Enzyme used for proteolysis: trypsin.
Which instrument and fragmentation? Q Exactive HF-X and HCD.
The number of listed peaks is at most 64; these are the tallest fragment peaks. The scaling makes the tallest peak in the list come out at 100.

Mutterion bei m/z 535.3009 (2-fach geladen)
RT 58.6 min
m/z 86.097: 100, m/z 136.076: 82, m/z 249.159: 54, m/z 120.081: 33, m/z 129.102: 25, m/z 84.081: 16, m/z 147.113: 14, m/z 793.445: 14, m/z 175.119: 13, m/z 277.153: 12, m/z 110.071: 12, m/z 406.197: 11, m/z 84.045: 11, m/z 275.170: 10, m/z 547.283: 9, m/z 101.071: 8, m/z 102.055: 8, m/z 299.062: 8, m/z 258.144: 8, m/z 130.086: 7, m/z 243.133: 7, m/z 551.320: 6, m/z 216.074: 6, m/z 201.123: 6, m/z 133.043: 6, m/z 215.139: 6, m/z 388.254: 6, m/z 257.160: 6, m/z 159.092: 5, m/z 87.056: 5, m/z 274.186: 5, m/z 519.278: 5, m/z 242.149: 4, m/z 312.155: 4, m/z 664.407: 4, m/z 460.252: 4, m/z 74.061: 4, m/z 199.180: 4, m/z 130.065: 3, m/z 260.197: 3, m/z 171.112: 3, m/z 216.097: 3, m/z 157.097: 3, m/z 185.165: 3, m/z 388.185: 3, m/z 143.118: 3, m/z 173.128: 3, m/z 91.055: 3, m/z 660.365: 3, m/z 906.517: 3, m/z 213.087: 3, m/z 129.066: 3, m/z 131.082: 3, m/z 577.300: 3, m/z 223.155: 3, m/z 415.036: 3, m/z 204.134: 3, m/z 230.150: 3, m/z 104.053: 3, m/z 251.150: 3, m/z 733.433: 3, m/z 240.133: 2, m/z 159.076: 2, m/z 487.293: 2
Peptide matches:
  YIEIYIQK | almost certain
Chemical formula: C52H80N10O14 | Calculated monoisotopic mass: 1068.5855 Da | Mass error: +1.6 ppm | Matched intensity: 69% | Bonds covered: 7 of 7 | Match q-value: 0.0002 | Neutral mass: 1068.587 Da
Identified fragments:
ion	m/z
y1	147.113
y2	275.170
y3	388.254
y4	551.320
y5	664.407
y6	793.445
y7	906.517
b2	277.153
b3	406.197
b4	519.278
y1-H2O	129.102
y1-NH3	130.086
y2-H2O	257.160
y2-NH3	258.144
b3-H2O	388.185
a2	249.159
int IE-CO	215.139
int IQ	242.149
int IE	243.133
Imm-E-H2O	84.045
Imm-K-NH3	84.081
Imm-L/I	86.097
Imm-Q	101.071
Imm-E	102.055
Imm-Y	136.076